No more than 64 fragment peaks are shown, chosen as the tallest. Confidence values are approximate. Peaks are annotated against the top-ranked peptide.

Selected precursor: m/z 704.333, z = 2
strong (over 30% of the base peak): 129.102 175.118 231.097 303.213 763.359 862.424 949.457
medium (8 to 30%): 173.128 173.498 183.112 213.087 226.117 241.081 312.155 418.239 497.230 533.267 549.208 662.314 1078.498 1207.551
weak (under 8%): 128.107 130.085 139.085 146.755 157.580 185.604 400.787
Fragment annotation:
- a2, 173.128
- y1, 175.118
- b2-18, 183.112
- int(TE-18), 213.087
- int(TE), 231.097
- y2, 303.213
- b3-18, 312.155
- y3, 418.239
- y4, 533.267
- y5, 662.314
- y6, 763.359
- y7, 862.424
- y8, 949.457
- y9, 1078.498
- y10, 1207.551
Assignment: VTEESVTEDDKR - 99%
Molecular formula: C56H94N16O26; Share of listed intensity explained: 74%; Organism: Homo sapiens; Observed mass: 1406.651 Da; Order taken from the database: V1-T2

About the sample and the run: The analysed material came from Homo sapiens. Conditions of this sample: strain: primary fibroblasts; material: cell pellet; genotype: wild type; time: 0 days of labeling; growth state: confluent quiescent. Precursors were fragmented using HCD.